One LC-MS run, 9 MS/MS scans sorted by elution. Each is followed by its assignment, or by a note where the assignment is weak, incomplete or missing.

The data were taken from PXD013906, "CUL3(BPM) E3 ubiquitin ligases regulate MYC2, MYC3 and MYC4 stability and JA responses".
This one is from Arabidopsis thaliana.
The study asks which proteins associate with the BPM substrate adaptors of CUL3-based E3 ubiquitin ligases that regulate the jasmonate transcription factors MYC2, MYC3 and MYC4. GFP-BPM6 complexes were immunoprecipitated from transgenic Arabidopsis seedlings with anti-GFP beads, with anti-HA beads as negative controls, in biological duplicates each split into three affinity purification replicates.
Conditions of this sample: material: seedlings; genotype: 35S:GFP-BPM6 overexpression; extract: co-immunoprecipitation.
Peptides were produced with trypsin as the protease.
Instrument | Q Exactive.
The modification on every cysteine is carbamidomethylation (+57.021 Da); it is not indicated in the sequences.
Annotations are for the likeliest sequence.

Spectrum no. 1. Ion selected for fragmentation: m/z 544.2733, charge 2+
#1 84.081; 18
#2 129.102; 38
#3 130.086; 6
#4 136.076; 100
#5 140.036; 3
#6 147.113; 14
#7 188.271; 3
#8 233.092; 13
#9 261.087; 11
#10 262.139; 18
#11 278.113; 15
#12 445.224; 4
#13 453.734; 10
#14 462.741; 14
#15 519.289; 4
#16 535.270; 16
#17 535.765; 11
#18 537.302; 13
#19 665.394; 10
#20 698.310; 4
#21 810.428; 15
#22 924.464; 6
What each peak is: no ion series assigned
Possible peptides: unknown

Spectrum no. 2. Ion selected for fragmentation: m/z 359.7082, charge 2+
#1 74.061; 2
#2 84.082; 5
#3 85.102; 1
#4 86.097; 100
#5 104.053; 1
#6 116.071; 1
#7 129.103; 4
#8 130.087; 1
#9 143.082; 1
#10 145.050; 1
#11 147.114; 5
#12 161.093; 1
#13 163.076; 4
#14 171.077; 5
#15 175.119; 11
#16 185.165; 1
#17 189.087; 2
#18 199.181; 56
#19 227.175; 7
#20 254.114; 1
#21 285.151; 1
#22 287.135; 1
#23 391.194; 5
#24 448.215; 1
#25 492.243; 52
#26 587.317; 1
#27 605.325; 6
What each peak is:
- 147.114: y1
- 492.243: y6
- 605.325: y7
- 227.175: b2
- 129.103: y1-H2O
- 130.087: y1-NH3
- 587.317: y7-H2O
- 199.181: a2
- 84.082: immonium K-NH3
- 86.097: immonium L/I
Possible peptides:
#1 ILGGSSGK (40%)
#2 ILNSGSK (15%)
#3 something unlisted (45%)
More than one sequence is compatible with the scan.

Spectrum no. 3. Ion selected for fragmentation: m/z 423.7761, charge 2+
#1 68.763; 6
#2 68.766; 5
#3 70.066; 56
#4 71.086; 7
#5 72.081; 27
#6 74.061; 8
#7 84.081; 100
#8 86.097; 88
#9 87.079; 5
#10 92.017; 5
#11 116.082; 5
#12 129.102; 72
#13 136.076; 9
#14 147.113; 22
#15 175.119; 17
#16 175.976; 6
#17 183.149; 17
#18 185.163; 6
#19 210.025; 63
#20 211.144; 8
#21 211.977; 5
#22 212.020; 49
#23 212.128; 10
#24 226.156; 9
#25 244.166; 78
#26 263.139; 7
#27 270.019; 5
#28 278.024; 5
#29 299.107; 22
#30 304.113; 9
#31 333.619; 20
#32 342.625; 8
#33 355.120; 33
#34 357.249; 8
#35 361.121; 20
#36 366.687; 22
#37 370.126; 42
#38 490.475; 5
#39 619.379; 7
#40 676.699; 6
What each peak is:
- 147.113: y1
- 244.166: y2
- 357.249: y3
- 619.379: y5
- 129.102: y1-H2O
- 226.156: y2-H2O
- 211.144: b2-NH3
- 70.066: immonium P
- 72.081: immonium V
- 84.081: immonium K-NH3
- 86.097: immonium L/I
- 136.076: immonium Y
Possible peptides:
#1 KVYVLPK (60%)
#2 something unlisted (40%)

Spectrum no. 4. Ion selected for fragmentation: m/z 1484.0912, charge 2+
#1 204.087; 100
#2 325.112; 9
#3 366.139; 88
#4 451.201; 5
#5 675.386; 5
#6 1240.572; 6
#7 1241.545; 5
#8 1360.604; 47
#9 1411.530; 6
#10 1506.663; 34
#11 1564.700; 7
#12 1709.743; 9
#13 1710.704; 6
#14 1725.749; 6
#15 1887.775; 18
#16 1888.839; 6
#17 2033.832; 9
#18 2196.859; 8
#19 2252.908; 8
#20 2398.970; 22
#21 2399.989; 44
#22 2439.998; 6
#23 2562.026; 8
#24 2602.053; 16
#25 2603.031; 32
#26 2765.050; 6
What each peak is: no ion series assigned
Possible peptides: unassigned

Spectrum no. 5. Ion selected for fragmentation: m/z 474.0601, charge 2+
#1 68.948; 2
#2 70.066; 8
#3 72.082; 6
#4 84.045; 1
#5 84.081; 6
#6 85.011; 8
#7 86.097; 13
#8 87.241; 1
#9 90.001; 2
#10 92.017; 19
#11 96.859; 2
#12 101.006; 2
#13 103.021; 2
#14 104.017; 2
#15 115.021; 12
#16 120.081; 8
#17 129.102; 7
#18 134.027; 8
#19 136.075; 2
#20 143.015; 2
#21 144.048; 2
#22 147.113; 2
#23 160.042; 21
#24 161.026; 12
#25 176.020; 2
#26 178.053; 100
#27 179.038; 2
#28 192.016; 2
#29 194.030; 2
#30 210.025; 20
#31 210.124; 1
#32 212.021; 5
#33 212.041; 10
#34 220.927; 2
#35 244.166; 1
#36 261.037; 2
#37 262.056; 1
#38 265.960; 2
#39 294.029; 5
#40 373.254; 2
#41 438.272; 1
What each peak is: no ion series assigned
Possible peptides: none found

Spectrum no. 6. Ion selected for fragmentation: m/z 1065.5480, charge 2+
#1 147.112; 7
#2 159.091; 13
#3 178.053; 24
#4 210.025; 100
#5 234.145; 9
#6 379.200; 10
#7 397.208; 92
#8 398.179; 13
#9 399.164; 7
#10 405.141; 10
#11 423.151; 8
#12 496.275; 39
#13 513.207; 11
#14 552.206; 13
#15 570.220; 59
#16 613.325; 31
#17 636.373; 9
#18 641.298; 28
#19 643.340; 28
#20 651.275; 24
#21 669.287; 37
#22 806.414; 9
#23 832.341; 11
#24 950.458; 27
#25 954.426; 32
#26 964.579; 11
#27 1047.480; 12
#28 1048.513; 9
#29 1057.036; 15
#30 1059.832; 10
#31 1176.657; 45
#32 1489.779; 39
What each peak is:
- 147.112: y1
- 636.373: y5
- 964.579: y8
- 1176.657: y10
- 1489.779: y13
- 398.179: b3
- 513.207: b4
- 641.298: b5
- 954.426: b8
- 1057.036: precursor-NH3++
- 399.164: internal PWD
- 159.091: immonium W
Possible peptides:
#1 NPWDKPTDPDSIKNVYLK (90%)

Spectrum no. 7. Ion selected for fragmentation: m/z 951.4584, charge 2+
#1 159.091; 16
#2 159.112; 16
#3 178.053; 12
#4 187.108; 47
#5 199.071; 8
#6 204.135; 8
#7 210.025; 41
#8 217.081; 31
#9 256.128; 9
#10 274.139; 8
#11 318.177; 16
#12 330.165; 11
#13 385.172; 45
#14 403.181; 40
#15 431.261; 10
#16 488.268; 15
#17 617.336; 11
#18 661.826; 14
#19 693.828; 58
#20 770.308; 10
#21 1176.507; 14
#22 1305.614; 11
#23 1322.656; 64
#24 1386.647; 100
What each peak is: no ion series assigned
Possible peptides: no confident match

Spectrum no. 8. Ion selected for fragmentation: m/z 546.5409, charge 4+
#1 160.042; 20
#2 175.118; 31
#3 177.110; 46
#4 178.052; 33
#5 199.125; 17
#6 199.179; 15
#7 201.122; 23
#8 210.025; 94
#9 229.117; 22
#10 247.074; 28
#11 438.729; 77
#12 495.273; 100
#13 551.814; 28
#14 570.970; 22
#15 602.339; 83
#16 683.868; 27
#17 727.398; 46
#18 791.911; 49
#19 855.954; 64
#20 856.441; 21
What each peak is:
- 175.118: y1
- 438.729: y7++
- 495.273: y8++
- 551.814: y9++
- 602.339: y10++
- 683.868: y11++
- 791.911: y13++
- 855.954: y14++
- 570.970: y14+++
- 247.074: b2
- 201.122: internal LS
- 229.117: internal DL
Possible peptides:
#1 MDLIKESYTILSTVEERR (99%)

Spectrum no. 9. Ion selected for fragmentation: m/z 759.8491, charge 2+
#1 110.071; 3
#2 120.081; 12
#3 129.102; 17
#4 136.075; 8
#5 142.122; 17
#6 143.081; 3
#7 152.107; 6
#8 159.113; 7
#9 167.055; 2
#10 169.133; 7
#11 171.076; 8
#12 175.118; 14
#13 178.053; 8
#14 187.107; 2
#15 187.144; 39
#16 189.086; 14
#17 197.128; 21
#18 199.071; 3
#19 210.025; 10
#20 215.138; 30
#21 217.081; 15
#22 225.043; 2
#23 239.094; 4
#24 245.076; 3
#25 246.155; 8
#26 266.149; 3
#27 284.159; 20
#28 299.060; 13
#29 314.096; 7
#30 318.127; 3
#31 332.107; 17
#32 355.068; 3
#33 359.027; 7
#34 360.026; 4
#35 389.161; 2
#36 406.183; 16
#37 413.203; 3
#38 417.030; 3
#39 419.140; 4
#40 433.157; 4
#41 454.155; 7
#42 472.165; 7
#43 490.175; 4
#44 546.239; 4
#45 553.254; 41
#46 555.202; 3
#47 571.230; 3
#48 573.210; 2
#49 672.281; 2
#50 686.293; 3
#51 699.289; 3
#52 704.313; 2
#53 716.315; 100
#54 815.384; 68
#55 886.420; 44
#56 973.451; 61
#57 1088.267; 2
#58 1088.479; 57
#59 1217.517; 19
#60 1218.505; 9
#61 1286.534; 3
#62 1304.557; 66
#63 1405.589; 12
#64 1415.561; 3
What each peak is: no ion series assigned
Possible peptides: no reliable match